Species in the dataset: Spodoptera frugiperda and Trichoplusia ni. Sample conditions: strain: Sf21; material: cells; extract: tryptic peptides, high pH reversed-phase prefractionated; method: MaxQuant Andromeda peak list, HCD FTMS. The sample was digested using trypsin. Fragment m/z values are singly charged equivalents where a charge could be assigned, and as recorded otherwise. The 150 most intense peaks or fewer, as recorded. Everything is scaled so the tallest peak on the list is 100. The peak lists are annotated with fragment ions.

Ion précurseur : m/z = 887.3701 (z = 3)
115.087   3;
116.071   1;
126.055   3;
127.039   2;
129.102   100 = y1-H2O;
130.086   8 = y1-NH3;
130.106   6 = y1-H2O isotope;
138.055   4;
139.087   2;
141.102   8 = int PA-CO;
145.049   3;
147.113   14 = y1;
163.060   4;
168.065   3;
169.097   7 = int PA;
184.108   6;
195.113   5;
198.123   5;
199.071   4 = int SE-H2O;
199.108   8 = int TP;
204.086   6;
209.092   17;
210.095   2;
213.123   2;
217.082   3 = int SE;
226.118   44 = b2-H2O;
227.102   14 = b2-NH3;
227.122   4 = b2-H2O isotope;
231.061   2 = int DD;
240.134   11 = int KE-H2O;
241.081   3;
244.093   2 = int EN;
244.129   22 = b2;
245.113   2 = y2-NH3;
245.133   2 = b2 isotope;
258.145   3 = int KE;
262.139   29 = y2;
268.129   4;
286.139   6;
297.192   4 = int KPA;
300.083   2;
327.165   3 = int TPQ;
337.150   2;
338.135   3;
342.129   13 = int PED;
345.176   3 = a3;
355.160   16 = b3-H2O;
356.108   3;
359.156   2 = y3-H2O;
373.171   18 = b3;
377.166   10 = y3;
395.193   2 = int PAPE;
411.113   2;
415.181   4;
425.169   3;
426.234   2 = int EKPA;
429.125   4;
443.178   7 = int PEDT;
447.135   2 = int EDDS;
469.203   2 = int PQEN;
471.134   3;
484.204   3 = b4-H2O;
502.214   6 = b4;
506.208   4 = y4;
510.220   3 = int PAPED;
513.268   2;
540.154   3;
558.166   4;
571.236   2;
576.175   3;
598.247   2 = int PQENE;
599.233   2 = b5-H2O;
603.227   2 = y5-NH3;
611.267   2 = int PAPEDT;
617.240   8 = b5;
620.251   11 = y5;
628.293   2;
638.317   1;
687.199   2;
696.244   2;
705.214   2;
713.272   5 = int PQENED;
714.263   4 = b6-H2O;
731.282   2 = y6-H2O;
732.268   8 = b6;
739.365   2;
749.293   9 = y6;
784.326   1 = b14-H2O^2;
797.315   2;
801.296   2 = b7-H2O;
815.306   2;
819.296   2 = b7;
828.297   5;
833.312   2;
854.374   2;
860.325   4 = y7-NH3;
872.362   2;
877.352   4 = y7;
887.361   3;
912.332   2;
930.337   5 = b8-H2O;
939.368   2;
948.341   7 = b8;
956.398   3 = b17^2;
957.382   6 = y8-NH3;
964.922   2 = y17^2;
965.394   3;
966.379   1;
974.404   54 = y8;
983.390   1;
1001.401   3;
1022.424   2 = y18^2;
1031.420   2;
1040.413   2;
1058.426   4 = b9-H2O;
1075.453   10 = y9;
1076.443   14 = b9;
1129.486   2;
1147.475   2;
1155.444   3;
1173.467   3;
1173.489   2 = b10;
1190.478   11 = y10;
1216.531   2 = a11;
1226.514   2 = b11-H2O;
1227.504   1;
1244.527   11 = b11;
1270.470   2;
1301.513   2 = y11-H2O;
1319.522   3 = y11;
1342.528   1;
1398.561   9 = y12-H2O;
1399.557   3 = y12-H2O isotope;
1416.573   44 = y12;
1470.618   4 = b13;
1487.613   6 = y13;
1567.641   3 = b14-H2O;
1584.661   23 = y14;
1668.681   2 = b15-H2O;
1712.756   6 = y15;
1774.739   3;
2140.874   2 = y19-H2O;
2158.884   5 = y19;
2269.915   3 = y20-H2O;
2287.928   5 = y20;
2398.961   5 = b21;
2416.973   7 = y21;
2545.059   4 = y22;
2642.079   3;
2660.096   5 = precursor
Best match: DKEEDDSEKPAPEDTPQENEDDK (prob. 99%)
Modifications: none
Chemical formula: C106H162N28O52
Backbone bonds with an ion: 22 of 22
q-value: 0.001
Taxon: Spodoptera frugiperda
Order not fixed by the main ion series: none